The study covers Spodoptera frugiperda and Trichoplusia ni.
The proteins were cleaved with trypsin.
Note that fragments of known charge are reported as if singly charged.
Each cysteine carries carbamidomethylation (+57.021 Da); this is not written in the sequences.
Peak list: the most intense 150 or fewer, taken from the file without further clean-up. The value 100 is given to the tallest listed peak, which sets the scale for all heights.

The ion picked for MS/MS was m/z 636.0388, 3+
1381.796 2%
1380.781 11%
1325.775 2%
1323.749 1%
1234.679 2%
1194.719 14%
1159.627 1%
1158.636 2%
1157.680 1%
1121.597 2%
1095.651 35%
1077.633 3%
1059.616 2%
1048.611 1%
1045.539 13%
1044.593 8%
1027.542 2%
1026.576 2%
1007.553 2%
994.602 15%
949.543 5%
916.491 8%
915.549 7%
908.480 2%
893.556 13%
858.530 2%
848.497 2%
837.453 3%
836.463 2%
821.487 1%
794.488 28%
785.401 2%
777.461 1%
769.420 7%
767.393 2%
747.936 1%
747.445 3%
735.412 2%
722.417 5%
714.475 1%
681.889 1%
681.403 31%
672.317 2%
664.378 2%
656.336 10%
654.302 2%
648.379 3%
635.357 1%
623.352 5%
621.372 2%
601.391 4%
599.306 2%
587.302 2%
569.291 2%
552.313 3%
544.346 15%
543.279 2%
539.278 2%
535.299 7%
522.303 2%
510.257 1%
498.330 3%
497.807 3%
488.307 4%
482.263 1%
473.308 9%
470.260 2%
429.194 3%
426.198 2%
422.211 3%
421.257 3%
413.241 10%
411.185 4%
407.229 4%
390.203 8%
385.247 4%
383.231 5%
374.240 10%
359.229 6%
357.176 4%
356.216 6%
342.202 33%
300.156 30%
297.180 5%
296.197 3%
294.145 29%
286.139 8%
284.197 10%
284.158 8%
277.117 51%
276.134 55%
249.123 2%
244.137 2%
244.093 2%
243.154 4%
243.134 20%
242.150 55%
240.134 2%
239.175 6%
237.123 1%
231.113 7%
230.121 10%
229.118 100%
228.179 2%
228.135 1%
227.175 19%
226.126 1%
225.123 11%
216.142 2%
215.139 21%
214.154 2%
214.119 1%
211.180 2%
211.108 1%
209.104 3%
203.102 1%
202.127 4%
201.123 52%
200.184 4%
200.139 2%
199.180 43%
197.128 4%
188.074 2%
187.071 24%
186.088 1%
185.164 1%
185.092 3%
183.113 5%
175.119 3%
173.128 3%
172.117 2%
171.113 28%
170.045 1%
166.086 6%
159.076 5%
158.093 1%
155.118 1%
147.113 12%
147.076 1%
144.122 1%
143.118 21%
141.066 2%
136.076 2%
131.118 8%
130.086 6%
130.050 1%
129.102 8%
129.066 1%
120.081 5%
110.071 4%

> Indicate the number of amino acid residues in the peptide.
It contains 18 residues.

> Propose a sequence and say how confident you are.
LGIELGEVTTVIHAVNLK [99%]

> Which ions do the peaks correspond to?
y10 (1095.651) | y6 (681.403) | int GIE (300.156) | b2 (171.113) | y7 (794.488) | a2 (143.118) | y9 (994.602) | y5 (544.346) | y11 (1194.719) | y8 (893.556) | y1 (147.113) | y13 (1380.781) | b4 (413.241) | b3 (284.197) | y3 (374.240) | y4 (473.308) | int GEV (286.139) | y1-H2O (129.102) | int IEL (356.216) | y1-NH3 (130.086) | imm H (110.071) | a4 (385.247) | int ELGE (429.194) | int VIHA (421.257) | y9^2+ (497.807) | y10-H2O (1077.633) | y13 M+1 (1381.796) | y6-NH3 (664.378) | b2 M+1 (172.117) | a2 M+1 (144.122) | y7-NH3 (777.461) | b13^2+ (681.889)

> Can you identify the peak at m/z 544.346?
m/z 544.346 = y5; the last 5 residues (AVNLK), charge 1+.